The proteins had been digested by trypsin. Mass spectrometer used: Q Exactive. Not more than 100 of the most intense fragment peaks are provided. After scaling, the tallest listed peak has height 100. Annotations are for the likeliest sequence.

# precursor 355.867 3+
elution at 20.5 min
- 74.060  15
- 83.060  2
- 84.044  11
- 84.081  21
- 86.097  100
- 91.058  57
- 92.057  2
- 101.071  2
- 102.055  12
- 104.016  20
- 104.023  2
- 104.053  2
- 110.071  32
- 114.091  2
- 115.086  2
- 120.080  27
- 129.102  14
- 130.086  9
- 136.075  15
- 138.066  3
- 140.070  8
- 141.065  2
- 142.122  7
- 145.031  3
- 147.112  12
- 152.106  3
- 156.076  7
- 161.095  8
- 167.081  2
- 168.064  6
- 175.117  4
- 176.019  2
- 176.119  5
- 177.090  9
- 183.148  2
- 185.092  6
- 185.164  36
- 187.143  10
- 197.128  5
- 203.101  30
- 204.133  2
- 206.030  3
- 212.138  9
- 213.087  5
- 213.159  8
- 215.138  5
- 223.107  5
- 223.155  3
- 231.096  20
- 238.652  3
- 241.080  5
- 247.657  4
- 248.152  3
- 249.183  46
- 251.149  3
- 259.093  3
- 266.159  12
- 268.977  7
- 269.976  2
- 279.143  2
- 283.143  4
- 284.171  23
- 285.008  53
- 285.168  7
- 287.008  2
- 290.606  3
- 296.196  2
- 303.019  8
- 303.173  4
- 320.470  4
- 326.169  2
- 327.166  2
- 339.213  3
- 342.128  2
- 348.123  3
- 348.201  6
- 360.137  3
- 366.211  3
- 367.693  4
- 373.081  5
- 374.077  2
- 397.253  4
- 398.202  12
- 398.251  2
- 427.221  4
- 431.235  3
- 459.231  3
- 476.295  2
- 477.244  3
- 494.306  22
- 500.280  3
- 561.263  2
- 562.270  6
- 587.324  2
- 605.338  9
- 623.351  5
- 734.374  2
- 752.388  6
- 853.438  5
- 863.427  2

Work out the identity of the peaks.
mz,ion
147.112,y1+
74.060,y1++
284.171,y2+
397.253,y3+
494.306,y4+
247.657,y4++
623.351,y5+
752.388,y6+
853.438,y7+
427.221,y7++
213.159,b2+
129.102,y1-H2O+
130.086,y1-NH3+
266.159,y2-H2O+
476.295,y4-H2O+
605.338,y5-H2O+
303.173,y5-H2O++
734.374,y6-H2O+
367.693,y6-H2O++
296.196,b3-H2O+
185.164,a2+
342.128,int TEE-H2O
348.201,int PLH
360.137,int TEE
477.244,int EPLH
84.044,E-H2O immonium
84.081,K-NH3 immonium
86.097,L/I immonium
102.055,E immonium
110.071,H immonium

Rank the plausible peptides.
VLTEEPLHK - confident